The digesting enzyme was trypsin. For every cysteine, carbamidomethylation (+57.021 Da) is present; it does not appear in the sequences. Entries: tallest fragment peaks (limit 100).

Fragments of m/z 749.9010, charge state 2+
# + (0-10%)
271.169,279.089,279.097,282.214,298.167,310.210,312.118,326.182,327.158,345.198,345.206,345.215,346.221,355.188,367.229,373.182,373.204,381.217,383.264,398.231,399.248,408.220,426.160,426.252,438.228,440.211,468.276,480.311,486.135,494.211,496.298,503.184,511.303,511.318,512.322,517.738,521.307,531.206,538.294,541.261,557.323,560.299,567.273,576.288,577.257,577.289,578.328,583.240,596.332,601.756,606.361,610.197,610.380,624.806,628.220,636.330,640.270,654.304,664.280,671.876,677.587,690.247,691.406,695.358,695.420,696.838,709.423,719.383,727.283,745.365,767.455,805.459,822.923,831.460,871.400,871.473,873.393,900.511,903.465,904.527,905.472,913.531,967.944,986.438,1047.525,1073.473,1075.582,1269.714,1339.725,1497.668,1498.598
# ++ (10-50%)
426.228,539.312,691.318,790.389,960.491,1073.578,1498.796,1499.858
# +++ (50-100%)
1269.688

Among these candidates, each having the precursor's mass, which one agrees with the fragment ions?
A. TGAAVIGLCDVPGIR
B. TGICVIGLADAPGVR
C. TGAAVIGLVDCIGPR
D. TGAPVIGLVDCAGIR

TGAPVIGLVDCAGIR (D).

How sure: 0.99
Matched peaks: 271.169 = y_2-NH3, 310.210 = internal PVI, 327.158 = b_4, 345.215 = y_3, 367.229 = internal PVIG, 383.264 = internal VIGL, 408.220 = b_5-H2O, 426.228 = b_5, 511.318 = a_6, 521.307 = b_6-H2O, 539.312 = b_6, 576.288 = y_5, 578.328 = b_7-H2O, 596.332 = b_7, 691.318 = y_6, 691.406 = b_8-H2O, 709.423 = b_8, 790.389 = y_7, 903.465 = y_8, 960.491 = y_9, 1073.578 = y_10, 1269.688 = y_12, 1498.796 = prec